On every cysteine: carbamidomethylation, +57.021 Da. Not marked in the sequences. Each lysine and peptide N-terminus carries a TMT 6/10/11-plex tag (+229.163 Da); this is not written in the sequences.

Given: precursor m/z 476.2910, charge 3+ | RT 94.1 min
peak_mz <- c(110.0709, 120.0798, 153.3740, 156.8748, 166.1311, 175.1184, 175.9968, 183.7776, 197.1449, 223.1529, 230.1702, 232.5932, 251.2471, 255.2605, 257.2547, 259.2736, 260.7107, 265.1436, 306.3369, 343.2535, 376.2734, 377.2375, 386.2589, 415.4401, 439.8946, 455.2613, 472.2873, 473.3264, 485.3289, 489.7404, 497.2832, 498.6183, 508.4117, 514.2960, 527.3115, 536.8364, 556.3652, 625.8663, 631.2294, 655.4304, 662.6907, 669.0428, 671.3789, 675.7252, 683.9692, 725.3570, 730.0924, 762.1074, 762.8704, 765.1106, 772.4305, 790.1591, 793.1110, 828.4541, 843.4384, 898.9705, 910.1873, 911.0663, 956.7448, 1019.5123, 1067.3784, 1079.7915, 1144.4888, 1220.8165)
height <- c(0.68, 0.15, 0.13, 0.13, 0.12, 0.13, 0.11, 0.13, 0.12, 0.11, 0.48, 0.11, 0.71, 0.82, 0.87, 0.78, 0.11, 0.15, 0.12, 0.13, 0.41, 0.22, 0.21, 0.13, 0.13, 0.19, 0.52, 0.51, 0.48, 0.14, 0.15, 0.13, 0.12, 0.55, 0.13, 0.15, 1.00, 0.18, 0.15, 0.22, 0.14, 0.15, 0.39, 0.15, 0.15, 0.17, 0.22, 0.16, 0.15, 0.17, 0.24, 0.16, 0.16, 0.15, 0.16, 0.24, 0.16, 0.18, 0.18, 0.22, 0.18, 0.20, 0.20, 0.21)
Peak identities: y1 = 175.1184 | y4 = 472.2873 | y7 = 671.3789 | y8 = 772.4305 | b2 = 386.2589 | b3 = 485.3289 | b4 = 556.3652 | b5 = 655.4304 | y4-17 = 455.2613 | tag ion = 230.1702
Proposed peptide: GVVAVTGAAPTVR [near certain]
Mods: only the fixed ones
Calculated mass: 1425.8507 Da
Precursor error: +0.4 ppm
Explained intensity: 24%
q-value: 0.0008
Protein: Hemicentin (MGAL_10B039176, A0A8B6HCL2)
Residues the ladder does not order: G1-V2, G7-A9, P10-V12

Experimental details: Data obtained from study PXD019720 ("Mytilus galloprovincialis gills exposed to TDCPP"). Sample from Mytilus galloprovincialis. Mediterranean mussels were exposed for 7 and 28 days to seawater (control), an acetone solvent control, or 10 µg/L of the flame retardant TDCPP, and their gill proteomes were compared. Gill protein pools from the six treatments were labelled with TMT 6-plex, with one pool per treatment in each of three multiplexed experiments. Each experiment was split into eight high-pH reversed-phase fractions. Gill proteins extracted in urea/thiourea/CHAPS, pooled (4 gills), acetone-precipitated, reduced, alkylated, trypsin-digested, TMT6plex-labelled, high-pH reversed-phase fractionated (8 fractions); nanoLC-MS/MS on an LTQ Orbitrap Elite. Sample details: run type: fraction series; material: gills; mixed conditions: control, solvent control (acetone) and TDCPP 10 µg/L at 7 and 28 days; extract: high pH reversed-phase peptide fraction; fraction: fraction 6. The enzyme used for digestion was trypsin. The mass spectrometer was LTQ Orbitrap Elite.